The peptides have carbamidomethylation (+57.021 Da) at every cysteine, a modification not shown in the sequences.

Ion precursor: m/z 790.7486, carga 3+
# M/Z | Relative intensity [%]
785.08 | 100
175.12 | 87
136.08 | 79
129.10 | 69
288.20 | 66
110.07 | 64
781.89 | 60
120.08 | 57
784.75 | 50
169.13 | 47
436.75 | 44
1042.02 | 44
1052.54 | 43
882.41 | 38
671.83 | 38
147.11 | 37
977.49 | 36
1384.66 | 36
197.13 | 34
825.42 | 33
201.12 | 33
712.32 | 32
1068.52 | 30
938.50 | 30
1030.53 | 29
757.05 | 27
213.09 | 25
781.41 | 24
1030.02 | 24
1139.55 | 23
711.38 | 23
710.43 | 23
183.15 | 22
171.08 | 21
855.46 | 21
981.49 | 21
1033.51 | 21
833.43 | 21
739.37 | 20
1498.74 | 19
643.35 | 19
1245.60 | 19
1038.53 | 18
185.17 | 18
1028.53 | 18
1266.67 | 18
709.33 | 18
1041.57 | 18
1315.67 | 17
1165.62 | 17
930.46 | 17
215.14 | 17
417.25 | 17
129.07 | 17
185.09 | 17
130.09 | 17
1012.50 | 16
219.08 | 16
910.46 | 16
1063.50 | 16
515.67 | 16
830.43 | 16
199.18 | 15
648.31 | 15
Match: [Acetyl]-LRAQAEAQQPTFDALRDELR (prob. 25%)
Observed mass: 2369.224 Da
Peak annotations:
precursor-NH3+++ 785.08
y1 175.12
y2 288.20
Imm-F 120.08
precursor-H2O+++ 784.75
y7++ 436.75
b18++ 1042.02
b17++ 977.49
y18++ 1030.02
b6 711.38
y7-NH3 855.46
b18-NH3++ 1033.51
b15-NH3++ 833.43
b13 1498.74
b9 1038.53
y11-NH3 1315.67
y16++ 930.46
y3 417.25
y14++ 830.43

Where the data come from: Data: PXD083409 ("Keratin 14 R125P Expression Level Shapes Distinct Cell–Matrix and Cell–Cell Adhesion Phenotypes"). Taxonomy: Homo sapiens. Recorded for this sample: material: integrin adhesion complexes from keratinocytes; time: 72 h culture; extract: DTBP-crosslinked integrin adhesion complex isolation, in-gel trypsin digestion. The digest was prepared with trypsin. MS/MS acquired on Q Exactive HF.